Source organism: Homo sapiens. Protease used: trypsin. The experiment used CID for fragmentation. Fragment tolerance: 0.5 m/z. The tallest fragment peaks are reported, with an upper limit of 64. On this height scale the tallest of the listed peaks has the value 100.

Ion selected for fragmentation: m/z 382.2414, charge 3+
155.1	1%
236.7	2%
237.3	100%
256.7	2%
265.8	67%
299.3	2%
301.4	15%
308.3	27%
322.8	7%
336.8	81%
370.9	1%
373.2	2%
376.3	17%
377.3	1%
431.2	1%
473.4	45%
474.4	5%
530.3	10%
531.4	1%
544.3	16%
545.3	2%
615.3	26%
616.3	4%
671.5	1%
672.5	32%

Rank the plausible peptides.
[+229.1629]-GSGLAGPK[+229.1629]
Confidence: secure, 99%

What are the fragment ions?
| m/z | ion |
|---|---|
| 237.3 | y2++ |
| 265.8 | y3++ |
| 299.3 | b5-H2O++ |
| 301.4 | y4++ |
| 308.3 | b5++ |
| 336.8 | b6++ |
| 376.3 | y1 |
| 377.3 | y1 isotope |
| 431.2 | b3 |
| 473.4 | y2 |
| 474.4 | y2 isotope |
| 530.3 | y3 |
| 531.4 | y3 isotope |
| 544.3 | b4 |
| 545.3 | b4 isotope |
| 615.3 | b5 |
| 616.3 | b5 isotope |
| 672.5 | b6 |

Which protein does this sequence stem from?
Actin-binding protein WASF2 (WASF2, Q9Y6W5), residues 283 to 290.

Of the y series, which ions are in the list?
y1, y2, y3 and y4.

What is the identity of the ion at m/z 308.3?
It is b5++ at m/z 308.3: the first 5 residues (GSGLA), charge 2+.